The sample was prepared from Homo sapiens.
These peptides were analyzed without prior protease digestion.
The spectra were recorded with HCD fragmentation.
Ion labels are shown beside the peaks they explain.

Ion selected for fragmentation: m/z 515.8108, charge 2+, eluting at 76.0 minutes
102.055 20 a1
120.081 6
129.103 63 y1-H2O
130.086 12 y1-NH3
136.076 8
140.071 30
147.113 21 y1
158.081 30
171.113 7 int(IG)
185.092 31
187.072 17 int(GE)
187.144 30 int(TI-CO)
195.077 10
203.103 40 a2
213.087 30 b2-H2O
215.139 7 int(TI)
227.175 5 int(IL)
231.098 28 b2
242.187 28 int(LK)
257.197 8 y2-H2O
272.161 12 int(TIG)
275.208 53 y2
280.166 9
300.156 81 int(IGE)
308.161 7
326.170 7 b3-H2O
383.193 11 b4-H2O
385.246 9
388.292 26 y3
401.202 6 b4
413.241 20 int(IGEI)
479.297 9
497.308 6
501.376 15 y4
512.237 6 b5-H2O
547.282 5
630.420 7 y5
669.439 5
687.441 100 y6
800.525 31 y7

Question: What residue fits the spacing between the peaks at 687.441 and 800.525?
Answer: The difference is 113.084, which corresponds to leucine or isoleucine (L/I), residue mass 113.084.

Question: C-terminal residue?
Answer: Lysine, written K.

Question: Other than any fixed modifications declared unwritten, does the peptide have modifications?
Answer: No modifications to list.

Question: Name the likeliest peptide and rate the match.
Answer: ETIGEILKK (confidence 99%)

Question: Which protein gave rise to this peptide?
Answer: Heterogeneous nuclear ribonucleoprotein K (HNRNPK, P61978), residues 95 to 103.